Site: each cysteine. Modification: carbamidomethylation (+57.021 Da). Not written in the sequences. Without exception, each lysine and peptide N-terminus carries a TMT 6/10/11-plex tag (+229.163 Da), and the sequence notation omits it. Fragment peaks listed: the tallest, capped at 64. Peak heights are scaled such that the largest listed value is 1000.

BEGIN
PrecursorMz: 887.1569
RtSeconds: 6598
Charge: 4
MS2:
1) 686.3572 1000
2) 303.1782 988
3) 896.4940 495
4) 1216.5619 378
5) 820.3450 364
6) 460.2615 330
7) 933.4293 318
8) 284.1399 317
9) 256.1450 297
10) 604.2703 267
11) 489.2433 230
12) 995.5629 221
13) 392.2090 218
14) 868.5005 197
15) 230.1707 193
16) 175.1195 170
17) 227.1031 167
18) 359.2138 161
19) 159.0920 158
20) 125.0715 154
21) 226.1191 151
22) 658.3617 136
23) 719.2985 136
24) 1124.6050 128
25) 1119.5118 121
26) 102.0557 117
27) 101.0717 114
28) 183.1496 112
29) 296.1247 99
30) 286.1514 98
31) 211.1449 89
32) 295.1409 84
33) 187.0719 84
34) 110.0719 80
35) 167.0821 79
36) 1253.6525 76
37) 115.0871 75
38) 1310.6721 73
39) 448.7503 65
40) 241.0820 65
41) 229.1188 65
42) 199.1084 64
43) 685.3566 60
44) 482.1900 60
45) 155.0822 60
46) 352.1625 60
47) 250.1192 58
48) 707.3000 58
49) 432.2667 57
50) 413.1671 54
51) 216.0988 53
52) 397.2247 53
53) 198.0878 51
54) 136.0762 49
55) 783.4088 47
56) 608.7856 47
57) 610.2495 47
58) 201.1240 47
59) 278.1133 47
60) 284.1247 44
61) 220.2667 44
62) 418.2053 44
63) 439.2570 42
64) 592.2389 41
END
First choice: ETPEPLVEEGPQS[Phospho]PEGESQPWLTDDADQR
Confidence in the match: strong
Next best: ETPEPLVEEGPQSPEGES[Phospho]QPWLTDDADQR (very weak)
Elemental formula: C145[13C]4H227N37[15N]O60P; Mass error: +7.4 ppm; Explained intensity: 85%; From protein: Capping protein-inhibiting regulator of actin dynamics (Cracd, Q5PR69); Residues: 481-509; Taxon: Mus musculus; Neutral mass: 3544.598 Da; Residues the ladder does not order: P3-E4, P11-Q19
What each peak is under the best match: y1 at 175.1195, y2 at 303.1782, y3 at 418.2053, y4 at 489.2433, y5 at 604.2703, y6 at 719.2985, y7 at 820.3450, y8 at 933.4293, y9 at 1119.5118, y10 at 1216.5619, y10++ at 608.7856, b1 at 359.2138, b2 at 460.2615, b4 at 686.3572, b5 at 783.4088, b6 at 896.4940, b7 at 995.5629, b8 at 1124.6050, b9 at 1253.6525, b10 at 1310.6721, y2-NH3 at 286.1514, a2 at 432.2667, a4 at 658.3617, a6 at 868.5005, internal-GP at 155.0822, internal-PL-CO at 183.1496, internal-EG at 187.0719, internal-SQ-H2O at 198.0878, internal-TP at 199.1084, internal-VE-CO at 201.1240, internal-PL at 211.1449, internal-SQ at 216.0988, internal-PQ at 226.1191, internal-PE at 227.1031, internal-VE at 229.1188, internal-PW-CO at 256.1450, internal-EGP at 284.1247, internal-PW at 284.1399, internal-PWL at 397.2247, internal-EEGP at 413.1671, internal-EPLV at 439.2570, immonium Q at 101.0717, immonium E at 102.0557, immonium W at 159.0920, tag ion at 230.1707

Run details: The analysed material came from Mus musculus. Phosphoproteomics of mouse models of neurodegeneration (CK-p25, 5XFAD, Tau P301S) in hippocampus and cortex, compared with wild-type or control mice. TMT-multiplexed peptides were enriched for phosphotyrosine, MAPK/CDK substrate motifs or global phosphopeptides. Conditions of this sample: method: TMT labelled, phosphopeptide enrichment, LC-MS/MS. Protease: trypsin. Method used for fragmentation: HCD.